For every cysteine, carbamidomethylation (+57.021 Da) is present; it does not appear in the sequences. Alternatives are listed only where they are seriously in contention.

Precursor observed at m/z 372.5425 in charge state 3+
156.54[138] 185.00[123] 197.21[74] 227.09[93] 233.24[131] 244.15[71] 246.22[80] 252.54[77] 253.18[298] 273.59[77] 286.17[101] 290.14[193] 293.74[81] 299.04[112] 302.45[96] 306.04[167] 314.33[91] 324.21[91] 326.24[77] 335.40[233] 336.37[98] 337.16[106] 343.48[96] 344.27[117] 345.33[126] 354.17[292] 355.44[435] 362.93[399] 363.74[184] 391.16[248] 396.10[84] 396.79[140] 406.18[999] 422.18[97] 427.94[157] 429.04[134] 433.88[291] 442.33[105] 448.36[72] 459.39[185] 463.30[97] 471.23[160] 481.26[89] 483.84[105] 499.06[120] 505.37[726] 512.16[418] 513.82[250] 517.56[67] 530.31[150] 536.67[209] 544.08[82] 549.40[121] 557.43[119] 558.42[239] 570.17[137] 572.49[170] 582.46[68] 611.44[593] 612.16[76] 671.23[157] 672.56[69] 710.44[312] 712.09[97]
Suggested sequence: VVGAGGAVVACR
Certainty: 0.90
Lower-ranked matches: nothing close
Monoisotopic mass: 1114.5917 Da | Error: +12.5 ppm | Intensity explained: 32% | Bonds covered: 6 of 11 | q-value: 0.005 | Source protein: Os12g0569300 protein (LOC_Os12g38150, Q2QND8) | Measured neutral mass: 1114.606 Da | Residues the ladder does not order: G3-A7
Annotated peaks: {"335.40": "y2", "406.18": "y3", "505.37": "y4", "459.39": "y10++", "512.16": "b7", "611.44": "b8", "710.44": "b9", "471.23": "b11++"}

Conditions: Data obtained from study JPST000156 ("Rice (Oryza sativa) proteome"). The sample was taken from Oryza sativa. The sample: material: undifferentiated cultured cells; extract: tryptic digest; fraction: IEF fraction 5. The sample was digested using trypsin. Measured on LTQ Orbitrap. Fragment m/z values are accurate only to about 0.5.